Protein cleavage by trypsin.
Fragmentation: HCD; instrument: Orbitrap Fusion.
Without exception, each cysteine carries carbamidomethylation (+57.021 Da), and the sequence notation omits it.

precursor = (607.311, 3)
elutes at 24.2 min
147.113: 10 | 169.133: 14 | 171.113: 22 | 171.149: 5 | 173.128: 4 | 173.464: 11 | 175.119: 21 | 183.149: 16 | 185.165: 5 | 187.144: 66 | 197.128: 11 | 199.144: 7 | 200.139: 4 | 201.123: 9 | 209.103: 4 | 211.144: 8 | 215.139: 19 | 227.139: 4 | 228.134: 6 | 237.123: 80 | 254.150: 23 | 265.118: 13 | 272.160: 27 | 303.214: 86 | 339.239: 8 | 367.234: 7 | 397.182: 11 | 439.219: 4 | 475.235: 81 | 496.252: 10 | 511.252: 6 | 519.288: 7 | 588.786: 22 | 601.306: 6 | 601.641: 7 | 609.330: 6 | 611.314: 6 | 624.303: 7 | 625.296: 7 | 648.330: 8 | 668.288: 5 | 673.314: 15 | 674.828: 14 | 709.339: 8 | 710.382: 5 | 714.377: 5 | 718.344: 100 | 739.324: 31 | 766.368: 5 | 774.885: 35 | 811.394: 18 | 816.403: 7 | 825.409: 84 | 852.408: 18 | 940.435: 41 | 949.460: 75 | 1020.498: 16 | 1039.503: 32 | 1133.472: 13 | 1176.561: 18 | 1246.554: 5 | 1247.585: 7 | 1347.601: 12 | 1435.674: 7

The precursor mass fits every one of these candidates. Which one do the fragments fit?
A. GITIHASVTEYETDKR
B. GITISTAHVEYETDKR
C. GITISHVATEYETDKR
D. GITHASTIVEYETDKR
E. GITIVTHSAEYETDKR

Result: B, GITISTAHVEYETDKR.

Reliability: secure, 99%
Marked peaks:
b_2: 171.113
internal-IS-CO: 173.128
y_1: 175.119
internal-IT-CO: 187.144
internal-IT-H2O: 197.128
internal-IS: 201.123
internal-AH: 209.103
internal-IT: 215.139
b_3-H2O: 254.150
b_3: 272.160
y_2: 303.214
b_4-H2O: 367.234
internal-STAH: 397.182
y_8-H2O^2: 511.252
y_4: 519.288
y_9^2: 588.786
precursor-H2O^3: 601.306
precursor-NH3^3: 601.641
y_10^2: 624.303
y_5: 648.330
y_11^2: 674.828
y_12-H2O^2: 709.339
y_12^2: 718.344
y_13-NH3^2: 766.368
y_13^2: 774.885
y_6: 811.394
y_14-H2O^2: 816.403
y_14^2: 825.409
y_7: 940.435
y_8: 1039.503
y_9: 1176.561
y_12: 1435.674